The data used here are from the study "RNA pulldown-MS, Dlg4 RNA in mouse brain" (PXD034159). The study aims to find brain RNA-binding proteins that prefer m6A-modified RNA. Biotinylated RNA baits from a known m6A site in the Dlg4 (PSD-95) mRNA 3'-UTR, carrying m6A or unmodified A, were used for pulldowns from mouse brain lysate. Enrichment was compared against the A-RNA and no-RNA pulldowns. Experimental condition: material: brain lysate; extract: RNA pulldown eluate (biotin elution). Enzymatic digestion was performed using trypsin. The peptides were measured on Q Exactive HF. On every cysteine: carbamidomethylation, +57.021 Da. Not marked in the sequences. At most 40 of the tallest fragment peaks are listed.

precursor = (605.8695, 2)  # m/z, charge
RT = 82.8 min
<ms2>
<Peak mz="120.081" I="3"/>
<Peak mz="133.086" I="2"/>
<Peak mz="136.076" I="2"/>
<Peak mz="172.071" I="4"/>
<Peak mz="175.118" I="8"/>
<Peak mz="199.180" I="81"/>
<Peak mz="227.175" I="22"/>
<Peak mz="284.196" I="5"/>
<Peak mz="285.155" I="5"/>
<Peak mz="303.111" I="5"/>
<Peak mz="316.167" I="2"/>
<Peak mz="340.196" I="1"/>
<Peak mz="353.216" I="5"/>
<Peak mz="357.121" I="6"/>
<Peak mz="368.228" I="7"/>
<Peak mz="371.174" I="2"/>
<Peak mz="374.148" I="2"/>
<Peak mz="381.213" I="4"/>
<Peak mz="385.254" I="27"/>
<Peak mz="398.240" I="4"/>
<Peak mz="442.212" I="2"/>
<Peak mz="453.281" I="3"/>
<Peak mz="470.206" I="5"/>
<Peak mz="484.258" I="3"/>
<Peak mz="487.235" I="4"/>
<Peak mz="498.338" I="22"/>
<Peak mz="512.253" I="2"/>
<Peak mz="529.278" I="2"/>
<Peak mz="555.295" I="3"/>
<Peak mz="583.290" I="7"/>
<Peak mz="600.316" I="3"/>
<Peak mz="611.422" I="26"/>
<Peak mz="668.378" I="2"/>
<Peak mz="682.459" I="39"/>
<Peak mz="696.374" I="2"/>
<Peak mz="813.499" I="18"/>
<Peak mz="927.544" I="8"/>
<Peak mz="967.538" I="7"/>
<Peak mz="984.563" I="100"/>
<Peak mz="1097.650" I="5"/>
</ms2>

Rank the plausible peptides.
1) LIGNMALLPLR | very high

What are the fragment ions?
y9 (984.563) | a2 (199.180) | y6 (682.459) | y3 (385.254) | y5 (611.422) | b2 (227.175) | y4 (498.338) | y7 (813.499) | y1 (175.118) | y8 (927.544) | y9-NH3 (967.538) | b6-NH3 (583.290) | y3-NH3 (368.228) | int. GNM (303.111) | b3 (284.196) | y10 (1097.650) | int. IGN (285.155) | int. GN (172.071) | b4 (398.240) | b4-NH3 (381.213) | b6 (600.316) | b5-NH3 (512.253) | b7-NH3 (696.374) | int. MAL (316.167) | int. GNMA (374.148) | b5 (529.278)

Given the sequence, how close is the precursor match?
Theoretical m/z = 605.8707, thus error = -1.9 ppm.